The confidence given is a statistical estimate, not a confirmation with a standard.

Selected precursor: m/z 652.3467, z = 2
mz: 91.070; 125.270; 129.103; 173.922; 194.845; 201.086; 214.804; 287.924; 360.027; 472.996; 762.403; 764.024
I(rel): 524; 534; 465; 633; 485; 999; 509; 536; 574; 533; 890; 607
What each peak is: 762.403 (y8), 201.086 (b2 +AE), 129.103 (y1-H2O)
Match: AEVNKSPVGSSTK - 60%
Precursor neutral mass: 1302.679 Da

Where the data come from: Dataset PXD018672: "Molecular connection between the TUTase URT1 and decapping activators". Source species: Arabidopsis thaliana. Digestion protease: trypsin.